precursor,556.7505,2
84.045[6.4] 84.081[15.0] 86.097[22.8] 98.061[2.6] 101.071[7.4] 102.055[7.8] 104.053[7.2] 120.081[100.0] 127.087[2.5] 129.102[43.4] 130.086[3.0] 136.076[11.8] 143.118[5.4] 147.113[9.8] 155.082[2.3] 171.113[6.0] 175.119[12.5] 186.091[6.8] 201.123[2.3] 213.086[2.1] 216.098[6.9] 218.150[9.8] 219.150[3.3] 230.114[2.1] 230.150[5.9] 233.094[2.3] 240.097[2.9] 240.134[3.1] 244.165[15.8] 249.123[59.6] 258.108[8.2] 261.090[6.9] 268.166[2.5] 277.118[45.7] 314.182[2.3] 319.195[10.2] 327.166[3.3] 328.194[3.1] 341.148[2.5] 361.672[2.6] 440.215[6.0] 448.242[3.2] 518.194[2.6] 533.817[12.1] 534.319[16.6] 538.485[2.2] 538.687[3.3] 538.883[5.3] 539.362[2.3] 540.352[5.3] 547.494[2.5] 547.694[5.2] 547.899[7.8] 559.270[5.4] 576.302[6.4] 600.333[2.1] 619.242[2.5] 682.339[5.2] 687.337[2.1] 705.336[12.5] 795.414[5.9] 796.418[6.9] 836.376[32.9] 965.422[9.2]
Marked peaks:
218.150,y2
319.195,y3
448.242,y4
576.302,y5
705.336,y6
836.376,y7
965.422,y8
277.118,b2
201.123,y2-NH3
559.270,y5-NH3
687.337,y6-H2O
249.123,a2
230.114,internal EQ-CO
230.150,internal TK
233.094,internal EM-CO
240.097,internal EQ-H2O
258.108,internal EQ
261.090,internal EM
518.194,internal EMEQ
84.045,imm. E-H2O
84.081,imm. K-NH3
101.071,imm. Q
102.055,imm. E
104.053,imm. M
120.081,imm. F
Leading candidate: FEMEQETKA (almost certain, 99%)
PTMs: none | Monoisotopic mass: 1111.4856 Da | Bonds covered: 7 of 8 | Residues whose order the peaks leave open: K8-A9

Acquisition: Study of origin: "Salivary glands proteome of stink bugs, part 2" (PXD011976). The origin of the sample is Nezara viridula. The sample: material: salivary glands; sex and stage: mature female; extract: soluble protein extract, trypsin digest. The proteins underwent trypsin digestion. These spectra were measured on Q Exactive Plus.